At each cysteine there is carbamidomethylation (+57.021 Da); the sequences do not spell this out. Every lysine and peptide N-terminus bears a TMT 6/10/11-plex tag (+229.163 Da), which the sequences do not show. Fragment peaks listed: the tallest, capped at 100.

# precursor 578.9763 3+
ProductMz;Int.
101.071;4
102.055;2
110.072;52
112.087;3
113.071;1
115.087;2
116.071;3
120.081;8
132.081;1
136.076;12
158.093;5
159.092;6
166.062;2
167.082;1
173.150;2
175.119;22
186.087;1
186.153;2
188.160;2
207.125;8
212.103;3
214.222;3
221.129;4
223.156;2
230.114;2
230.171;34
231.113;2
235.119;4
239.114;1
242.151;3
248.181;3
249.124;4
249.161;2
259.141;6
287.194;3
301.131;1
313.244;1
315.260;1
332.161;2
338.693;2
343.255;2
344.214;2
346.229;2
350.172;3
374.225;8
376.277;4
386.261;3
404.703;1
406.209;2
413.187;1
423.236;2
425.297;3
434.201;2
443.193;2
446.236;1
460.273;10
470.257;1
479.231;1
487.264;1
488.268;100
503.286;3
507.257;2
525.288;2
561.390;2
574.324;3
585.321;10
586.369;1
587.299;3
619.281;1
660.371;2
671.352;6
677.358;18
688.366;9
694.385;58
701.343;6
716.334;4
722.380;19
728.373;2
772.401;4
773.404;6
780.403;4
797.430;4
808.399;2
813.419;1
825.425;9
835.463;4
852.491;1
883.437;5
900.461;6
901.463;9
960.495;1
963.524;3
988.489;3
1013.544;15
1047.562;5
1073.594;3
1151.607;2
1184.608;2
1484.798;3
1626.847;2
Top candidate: GSNPHLQTFTFTR (99%)
Chemical formula: C75[13C]4H120N21[15N]O22 | Precursor error: +1.1 ppm | Backbone bonds with an ion: 10 of 12 | From protein: Extended synaptotagmin-1 (ESYT1, Q9BSJ8) | Location: 171-183 | Species: Homo sapiens
Ions assigned: 175.119 [y1+], 423.236 [y3+], 671.352 [y5+], 772.401 [y6+], 900.461 [y7+], 1013.544 [y8+], 287.194 [b1+], 374.225 [b2+], 488.268 [b3+], 585.321 [b4+], 722.380 [b5+], 835.463 [b6+], 963.524 [b7+], 158.093 [y1-NH3+], 259.141 [y2-NH3+], 406.209 [y3-NH3+], 507.257 [y4-NH3+], 883.437 [y7-NH3+], 470.257 [b3-H2O+], 346.229 [a2+], 460.273 [a3+], 694.385 [a5+], 207.125 [int. PH-CO], 212.103 [int. NP], 221.129 [int. TF-CO], 230.114 [int. QT], 231.113 [int. TF-H2O], 235.119 [int. PH], 242.151 [int. LQ], 249.124 [int. TF], 332.161 [int. TFT-H2O], 350.172 [int. TFT], 101.071 [imm. Q], 110.072 [imm. H], 112.087 [imm. R-NH3], 120.081 [imm. F], 230.171 [tag ion]

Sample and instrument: The biological source of the sample is Homo sapiens. The sample: strain: iPSC line with NKX2-1 GFP and SFTPC tdTomato reporters; material: iPSC-derived alveolar epithelial type 2 cells; genotype: doxycycline-inducible KRAS G12D in AAVS1; extract: whole proteome; tmt mix: doxycycline vs vehicle. The peptides result from digestion with trypsin. MS used: Q Exactive HF-X. Fragment m/z values are singly charged equivalents where a charge could be assigned, and as recorded otherwise.